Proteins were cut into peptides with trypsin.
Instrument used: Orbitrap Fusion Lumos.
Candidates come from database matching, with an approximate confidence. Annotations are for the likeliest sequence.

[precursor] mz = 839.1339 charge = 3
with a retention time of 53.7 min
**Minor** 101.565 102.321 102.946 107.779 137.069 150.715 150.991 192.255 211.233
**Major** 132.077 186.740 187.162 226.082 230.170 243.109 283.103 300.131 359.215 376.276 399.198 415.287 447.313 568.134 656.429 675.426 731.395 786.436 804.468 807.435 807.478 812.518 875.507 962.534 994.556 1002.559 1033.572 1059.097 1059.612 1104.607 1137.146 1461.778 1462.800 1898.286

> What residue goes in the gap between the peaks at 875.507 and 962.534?
For a gap of 87.027, the match is serine (S), with residue mass 87.032.

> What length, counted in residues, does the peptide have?
20 amino acid residues.

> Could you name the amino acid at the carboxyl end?
It is lysine (K).

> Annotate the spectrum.
230.170 (whole tag), 243.109 (b2), 300.131 (b3), 447.313 (y2), 731.395 (y12++), 1461.778 (y12), 962.534 (y7), 376.276 (y1), 415.287 (internal GK(tmt)), 1104.607 (y9), 804.468 (y5), 1002.559 (y15++), 1033.572 (y8), 656.429 (internal IQGK(tmt)), 226.082 (b2-NH3), 1059.097 (y16++), 399.198 (b4), 1137.146 (y18++), 675.426 (y4), 875.507 (y6), 283.103 (b3-NH3)

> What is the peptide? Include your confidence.
NQGVIQGK(tmt)PPYAASAEEVAK(tmt), probability 99%

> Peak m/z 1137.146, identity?
Assignment for m/z 1137.146: y18++, i.e. the last 18 residues (GVIQGKPPYAASAEEVAK), charge 2+.

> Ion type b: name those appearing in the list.
b2, b3 and b4.

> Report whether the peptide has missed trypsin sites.
No site was missed.

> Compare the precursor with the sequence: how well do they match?
-2.0 ppm, based on a calculated m/z of 839.1355.